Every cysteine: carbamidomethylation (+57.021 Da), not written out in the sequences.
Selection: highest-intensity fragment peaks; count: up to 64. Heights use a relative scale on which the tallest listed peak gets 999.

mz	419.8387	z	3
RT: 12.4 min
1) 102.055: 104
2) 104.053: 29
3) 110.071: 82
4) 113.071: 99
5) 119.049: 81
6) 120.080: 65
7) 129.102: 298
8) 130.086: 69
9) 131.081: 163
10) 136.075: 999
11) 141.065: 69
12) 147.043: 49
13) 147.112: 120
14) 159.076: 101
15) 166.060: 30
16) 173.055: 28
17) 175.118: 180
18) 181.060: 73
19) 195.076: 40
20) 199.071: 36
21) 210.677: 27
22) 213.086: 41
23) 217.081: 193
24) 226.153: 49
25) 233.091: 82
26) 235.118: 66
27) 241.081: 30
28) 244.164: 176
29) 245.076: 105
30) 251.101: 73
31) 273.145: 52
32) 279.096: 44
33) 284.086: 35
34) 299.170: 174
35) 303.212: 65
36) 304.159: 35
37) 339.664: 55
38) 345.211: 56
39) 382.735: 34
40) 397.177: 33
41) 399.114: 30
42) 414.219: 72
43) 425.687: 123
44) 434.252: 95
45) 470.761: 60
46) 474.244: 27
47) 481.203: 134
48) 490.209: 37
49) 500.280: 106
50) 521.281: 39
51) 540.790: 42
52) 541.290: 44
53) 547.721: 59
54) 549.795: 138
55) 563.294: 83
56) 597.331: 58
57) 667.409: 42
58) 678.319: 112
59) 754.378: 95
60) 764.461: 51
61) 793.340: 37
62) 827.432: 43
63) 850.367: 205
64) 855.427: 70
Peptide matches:
  YDEGDDEMKR (prob. 0.99)
Modifications: none | Precursor error: -2.9 ppm | Source protein: Calcyclin-binding protein (LOC116299389, A0A6P8I7D9) | Neutral mass: 1256.494 Da | Order not shown by the fragments: none
Peak annotations: imm(E) 102.055; imm(M) 104.053; imm(Y) 136.075; internal-GD 173.055; y1 175.118; internal-DE-CO 217.081; internal-DE 245.076; a2 251.101; y4-H2O(2+) 273.145; b2 279.096; y2 303.212; y5(2+) 339.664; y6(2+) 397.177; y7(2+) 425.687; y3 434.252; y8-H2O(2+) 481.203; y8(2+) 490.209; y9(2+) 547.721; y4 563.294; y5 678.319; y6 793.340; y7 850.367

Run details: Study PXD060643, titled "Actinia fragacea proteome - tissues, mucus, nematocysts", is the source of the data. Origin (species): Actinia fragacea. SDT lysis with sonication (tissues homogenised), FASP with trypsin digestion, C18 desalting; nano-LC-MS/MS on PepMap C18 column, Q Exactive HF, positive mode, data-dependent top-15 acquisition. The sample: extract: SDT buffer protein extract, trypsin digest. The protease here was trypsin. Setup: Q Exactive HF, HCD.